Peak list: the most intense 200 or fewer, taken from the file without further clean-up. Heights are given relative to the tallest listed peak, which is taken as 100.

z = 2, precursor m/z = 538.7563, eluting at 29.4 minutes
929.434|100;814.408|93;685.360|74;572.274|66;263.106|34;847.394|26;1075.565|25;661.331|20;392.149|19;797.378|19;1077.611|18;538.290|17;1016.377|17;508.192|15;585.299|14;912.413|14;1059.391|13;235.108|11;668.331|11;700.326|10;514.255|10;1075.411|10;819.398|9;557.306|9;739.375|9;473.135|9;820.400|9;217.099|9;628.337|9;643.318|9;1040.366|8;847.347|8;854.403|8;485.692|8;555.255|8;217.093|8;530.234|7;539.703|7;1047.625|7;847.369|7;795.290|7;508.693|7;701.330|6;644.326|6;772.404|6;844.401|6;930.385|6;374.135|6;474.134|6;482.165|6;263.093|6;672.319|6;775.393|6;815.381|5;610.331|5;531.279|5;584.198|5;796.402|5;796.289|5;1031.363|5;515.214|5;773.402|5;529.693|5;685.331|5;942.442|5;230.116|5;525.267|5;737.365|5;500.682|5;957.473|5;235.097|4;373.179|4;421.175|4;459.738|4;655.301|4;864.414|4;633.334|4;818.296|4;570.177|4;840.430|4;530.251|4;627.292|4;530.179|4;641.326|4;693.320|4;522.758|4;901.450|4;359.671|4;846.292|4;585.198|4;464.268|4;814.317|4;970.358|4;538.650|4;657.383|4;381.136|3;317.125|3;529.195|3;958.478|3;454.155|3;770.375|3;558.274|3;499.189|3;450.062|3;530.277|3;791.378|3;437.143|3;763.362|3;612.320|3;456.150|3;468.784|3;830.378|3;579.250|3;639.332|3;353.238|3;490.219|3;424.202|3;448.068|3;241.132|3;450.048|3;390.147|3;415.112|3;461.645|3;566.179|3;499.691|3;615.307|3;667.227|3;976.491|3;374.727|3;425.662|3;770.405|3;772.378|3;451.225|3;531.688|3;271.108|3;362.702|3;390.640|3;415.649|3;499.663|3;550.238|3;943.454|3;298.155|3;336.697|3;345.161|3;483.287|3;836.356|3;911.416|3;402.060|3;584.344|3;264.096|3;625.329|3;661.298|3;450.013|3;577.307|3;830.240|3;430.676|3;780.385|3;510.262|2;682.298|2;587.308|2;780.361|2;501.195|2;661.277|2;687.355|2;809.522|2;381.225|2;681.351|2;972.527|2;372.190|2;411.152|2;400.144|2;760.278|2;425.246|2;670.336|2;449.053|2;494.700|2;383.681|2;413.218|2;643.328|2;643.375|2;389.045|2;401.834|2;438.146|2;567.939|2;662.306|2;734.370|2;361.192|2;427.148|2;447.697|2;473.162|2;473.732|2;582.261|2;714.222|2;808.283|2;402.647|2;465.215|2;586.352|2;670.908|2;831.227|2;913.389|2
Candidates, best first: {"FDELRDPNA": "99%"}
Formula: C46H69N13O17 | Calculated mass: 1075.4934 Da | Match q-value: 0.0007 | Measured neutral mass: 1075.498 Da | Peptide ends: one end was not made by the enzyme | Order not fixed by the main ion series: D6-A9
Annotation: 572.274: y5; 685.360: y6; 814.408: y7; 929.434: y8; 465.215: y8++; 263.106: b2; 392.149: b3; 661.331: b5; 555.255: y5-NH3; 668.331: y6-NH3; 796.402: y7-H2O; 797.378: y7-NH3; 911.416: y8-H2O; 912.413: y8-NH3; 374.135: b3-H2O; 643.318: b5-H2O; 235.108: a2; 633.334: a5; 530.234: precursor-NH3++; 644.326: b5-H2O 13C

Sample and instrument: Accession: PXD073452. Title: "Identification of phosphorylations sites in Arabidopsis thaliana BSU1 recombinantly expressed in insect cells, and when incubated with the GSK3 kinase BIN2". Sample: Arabidopsis thaliana. The protease here was chymotrypsin.